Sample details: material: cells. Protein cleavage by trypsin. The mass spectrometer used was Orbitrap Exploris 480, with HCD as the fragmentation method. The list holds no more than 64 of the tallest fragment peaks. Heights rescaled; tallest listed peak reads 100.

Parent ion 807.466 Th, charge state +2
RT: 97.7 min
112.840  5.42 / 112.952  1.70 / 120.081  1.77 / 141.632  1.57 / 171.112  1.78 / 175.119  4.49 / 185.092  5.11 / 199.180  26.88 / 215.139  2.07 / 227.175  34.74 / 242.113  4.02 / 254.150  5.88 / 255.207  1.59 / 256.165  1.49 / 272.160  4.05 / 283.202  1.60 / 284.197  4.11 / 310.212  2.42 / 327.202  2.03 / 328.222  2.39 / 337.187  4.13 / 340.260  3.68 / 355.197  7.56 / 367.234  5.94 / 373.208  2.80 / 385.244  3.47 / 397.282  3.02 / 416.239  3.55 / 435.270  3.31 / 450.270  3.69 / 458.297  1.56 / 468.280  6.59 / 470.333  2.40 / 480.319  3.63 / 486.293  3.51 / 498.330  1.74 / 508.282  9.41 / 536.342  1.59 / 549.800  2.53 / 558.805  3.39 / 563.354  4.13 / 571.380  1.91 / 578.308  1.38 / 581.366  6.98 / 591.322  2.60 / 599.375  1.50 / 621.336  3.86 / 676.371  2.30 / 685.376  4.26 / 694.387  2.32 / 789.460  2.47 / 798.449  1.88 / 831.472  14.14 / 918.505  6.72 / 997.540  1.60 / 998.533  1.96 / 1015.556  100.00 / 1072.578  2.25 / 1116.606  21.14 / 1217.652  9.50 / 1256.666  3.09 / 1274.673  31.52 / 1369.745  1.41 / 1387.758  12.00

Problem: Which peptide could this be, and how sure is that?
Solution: LLLGTTPSPLGEFIR (confidence 99%)

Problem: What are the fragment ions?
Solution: 120.081 -> Imm-F, 171.112 -> int LG, 175.119 -> y1, 185.092 -> int PS, 199.180 -> a2, 227.175 -> b2, 254.150 -> int LGT-H2O, 272.160 -> int LGT, 284.197 -> int LLG, 340.260 -> b3, 355.197 -> int SPLG, 373.208 -> int LGTT, 385.244 -> int LLGT, 397.282 -> b4, 416.239 -> y7++, 435.270 -> y3, 470.333 -> a5, 480.319 -> b5-H2O, 498.330 -> b5, 508.282 -> y9++, 549.800 -> y10-H2O++, 558.805 -> y10++, 571.380 -> a6, 581.366 -> b6-H2O, 599.375 -> b6, 621.336 -> y5, 685.376 -> y13-H2O++, 694.387 -> y13++, 831.472 -> y7, 918.505 -> y8, 997.540 -> y9-H2O, 998.533 -> y9-NH3, 1015.556 -> y9, 1116.606 -> y10, 1217.652 -> y11, 1256.666 -> y12-H2O, 1274.673 -> y12, 1369.745 -> y13-H2O, 1387.758 -> y13

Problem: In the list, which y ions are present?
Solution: y1, y3, y5, y7, y8, y9, y10, y11, y12 and y13.

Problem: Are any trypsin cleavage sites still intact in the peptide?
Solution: No, none.

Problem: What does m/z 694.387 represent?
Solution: Ion y13++ is the peak at m/z 694.387: the last 13 residues (LGTTPSPLGEFIR), charge 2+.

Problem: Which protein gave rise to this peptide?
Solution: UBA/THIF-type NAD/FAD binding protein (Pden_0037, A1AY10), residues 201 to 215.